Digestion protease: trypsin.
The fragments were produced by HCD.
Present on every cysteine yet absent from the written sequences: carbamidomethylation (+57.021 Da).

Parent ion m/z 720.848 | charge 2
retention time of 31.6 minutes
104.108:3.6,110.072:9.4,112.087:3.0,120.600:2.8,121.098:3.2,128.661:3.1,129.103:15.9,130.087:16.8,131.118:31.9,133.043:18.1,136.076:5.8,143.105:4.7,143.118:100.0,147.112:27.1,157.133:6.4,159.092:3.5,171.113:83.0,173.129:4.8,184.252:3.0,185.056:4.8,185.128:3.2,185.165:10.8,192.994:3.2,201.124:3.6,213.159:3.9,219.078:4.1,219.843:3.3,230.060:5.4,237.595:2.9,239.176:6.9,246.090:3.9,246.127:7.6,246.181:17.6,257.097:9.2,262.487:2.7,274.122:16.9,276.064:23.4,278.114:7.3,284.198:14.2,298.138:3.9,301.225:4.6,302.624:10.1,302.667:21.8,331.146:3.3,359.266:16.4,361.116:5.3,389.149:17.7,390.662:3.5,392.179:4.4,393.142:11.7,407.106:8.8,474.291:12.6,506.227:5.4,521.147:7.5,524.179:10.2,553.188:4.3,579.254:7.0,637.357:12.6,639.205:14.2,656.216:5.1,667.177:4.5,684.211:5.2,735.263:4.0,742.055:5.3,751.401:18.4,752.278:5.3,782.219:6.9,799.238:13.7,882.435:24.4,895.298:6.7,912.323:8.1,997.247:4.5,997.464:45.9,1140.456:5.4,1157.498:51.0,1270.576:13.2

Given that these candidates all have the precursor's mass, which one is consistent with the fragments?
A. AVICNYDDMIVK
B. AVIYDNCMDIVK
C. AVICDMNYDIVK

It's C: AVICDMNYDIVK. Matched b and y ions stand at 9 for A, 9 for B and 13 for C.

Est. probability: 99%
Peaks accounted for:
ion	m/z
a2	143.118
b2	171.113
y9	1157.498
y8	997.464
y1	147.112
y7	882.435
internal CD	276.064
y6	751.401
Imm-C(cam)	133.043
internal ICD	389.149
y2	246.181
internal IC	274.122
y1-NH3	130.087
y3	359.266
y1-H2O	129.103
b3	284.198
y10	1270.576
y4	474.291
y5	637.357
internal NYD	393.142
internal VI-CO	185.165
internal DMNY	524.179
internal CDM	407.106
internal IC-CO	246.127
internal CDMN	521.147
internal NY	278.114
y9^2	579.254
Imm-Y	136.076
internal NYDI	506.227
y9-NH3	1140.456
internal DMN	361.116
internal YDI	392.179
internal VI	213.159
internal MN	246.090